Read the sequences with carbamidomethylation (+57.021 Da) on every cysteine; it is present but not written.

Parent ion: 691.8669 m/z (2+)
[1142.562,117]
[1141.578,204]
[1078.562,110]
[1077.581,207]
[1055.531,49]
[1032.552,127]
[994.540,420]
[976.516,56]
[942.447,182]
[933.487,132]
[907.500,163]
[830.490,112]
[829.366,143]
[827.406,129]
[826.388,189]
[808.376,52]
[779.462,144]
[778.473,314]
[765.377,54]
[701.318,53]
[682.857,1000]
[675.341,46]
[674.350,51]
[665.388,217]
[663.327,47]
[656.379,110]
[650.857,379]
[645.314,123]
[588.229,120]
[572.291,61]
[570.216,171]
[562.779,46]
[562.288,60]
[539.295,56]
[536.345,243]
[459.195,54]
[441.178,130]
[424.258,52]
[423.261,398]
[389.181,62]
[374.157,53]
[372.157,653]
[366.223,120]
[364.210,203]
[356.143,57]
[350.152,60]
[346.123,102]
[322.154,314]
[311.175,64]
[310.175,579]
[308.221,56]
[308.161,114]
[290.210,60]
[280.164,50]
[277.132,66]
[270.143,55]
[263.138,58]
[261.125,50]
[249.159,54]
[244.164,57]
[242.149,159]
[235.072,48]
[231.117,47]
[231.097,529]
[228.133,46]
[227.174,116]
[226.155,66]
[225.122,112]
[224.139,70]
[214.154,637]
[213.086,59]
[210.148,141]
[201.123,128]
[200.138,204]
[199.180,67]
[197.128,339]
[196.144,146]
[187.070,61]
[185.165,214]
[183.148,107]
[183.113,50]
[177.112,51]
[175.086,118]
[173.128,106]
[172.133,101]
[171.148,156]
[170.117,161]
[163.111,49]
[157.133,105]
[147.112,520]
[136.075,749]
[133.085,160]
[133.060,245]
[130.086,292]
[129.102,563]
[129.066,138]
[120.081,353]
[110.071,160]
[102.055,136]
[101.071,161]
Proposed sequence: QIM(+15.99)SELEILYK
P(correct): 99%
Alternatives: none found
Modifications: oxidation on M3
Precursor mass error: +2.1 ppm
Backbone bonds with an ion: 9 of 10
Protein: Dual specificity mitogen-activated protein kinase kinase 5 (MAP2K5, Q13163)
Organism: Homo sapiens
Residues the ladder does not order: Q1-I2
Peak annotations: {"precursor-H2O++": 682.86, "Y immonium": 136.08, "b_3-NH3": 372.16, "a_2": 214.15, "y_2": 310.18, "y_1-H2O": 129.10, "y_1": 147.11, "y_8": 994.54, "y_3": 423.26, "y_6": 778.47, "y_1-NH3": 130.09, "y_4": 536.35, "y_5": 665.39, "y_9-CH4SO": 1077.58, "y_9": 1141.58, "b_8-H2O": 942.45, "y_7": 907.50, "a_1": 101.07, "b_2": 242.15, "b_7-H2O": 829.37, "E immonium": 102.06, "b_5-NH3": 588.23, "IL internal": 227.17, "b_2-NH3": 225.12, "b_2-H2O": 224.14, "IL-CO internal": 199.18, "b_3": 389.18, "y_9-H2O++": 562.29, "y_8-H2O": 976.52, "b_4-NH3": 459.20, "b_6-NH3": 701.32, "IM(+15.99) internal": 261.13, "b_9-H2O": 1055.53, "M(+15.99)S internal": 235.07, "y_9-NH3++": 562.78}

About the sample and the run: The sample derives from Homo sapiens. The sample: extract: multidrug inhibitor bead kinase enrichment; method: 2 m monolithic silica-C18 column, Q Exactive. Protease used: trypsin. The technique used to fragment the peptides was HCD.